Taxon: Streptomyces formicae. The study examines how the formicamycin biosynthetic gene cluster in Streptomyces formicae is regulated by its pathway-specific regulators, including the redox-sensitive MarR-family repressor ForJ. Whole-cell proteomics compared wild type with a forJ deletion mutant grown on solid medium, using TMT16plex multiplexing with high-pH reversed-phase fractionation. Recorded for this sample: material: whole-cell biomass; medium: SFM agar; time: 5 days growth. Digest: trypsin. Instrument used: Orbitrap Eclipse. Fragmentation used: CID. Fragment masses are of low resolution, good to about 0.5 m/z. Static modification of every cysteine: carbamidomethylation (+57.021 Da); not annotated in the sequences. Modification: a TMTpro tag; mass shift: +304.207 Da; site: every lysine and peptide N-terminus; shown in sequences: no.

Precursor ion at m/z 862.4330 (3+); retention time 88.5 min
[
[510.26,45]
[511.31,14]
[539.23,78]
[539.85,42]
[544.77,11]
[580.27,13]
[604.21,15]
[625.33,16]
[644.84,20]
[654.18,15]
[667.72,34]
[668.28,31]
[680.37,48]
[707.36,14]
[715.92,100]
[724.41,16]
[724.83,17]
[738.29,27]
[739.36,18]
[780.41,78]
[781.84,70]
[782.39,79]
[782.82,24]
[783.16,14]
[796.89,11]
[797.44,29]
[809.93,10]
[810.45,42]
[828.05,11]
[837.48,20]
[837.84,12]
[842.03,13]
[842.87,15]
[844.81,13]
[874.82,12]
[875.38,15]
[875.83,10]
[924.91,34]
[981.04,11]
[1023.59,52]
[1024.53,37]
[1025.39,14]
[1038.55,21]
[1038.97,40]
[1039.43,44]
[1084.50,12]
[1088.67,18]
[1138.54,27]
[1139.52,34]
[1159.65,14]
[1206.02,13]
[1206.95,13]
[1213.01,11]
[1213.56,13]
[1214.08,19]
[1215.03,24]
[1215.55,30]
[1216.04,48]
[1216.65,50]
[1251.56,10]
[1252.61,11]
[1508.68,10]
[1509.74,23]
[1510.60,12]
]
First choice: DRGELSDEQIDWVIDAYTR
Posterior probability: 99%
Other possibilities: none close
Bond coverage: 9 of 18; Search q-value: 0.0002; Source protein: Thymidine phosphorylase (KY5_5023, A0A291QEA3); Neutral mass: 2584.277 Da; Residues the ladder does not order: D1-D7, E8-Q9, A16-T18
Peaks accounted for: {"539.23": "b7++", "781.84": "b11++", "1023.59": "y8", "510.26": "y4", "1038.97": "b15++", "1024.53": "y8 iso1", "924.91": "b13++", "667.72": "b9++", "1138.54": "y9", "738.29": "y6", "837.48": "y7", "724.83": "b10++", "625.33": "y5", "511.31": "y4 iso1", "1206.02": "b18++", "874.82": "b12++", "981.04": "b14++", "1508.68": "y12", "1251.56": "y10"}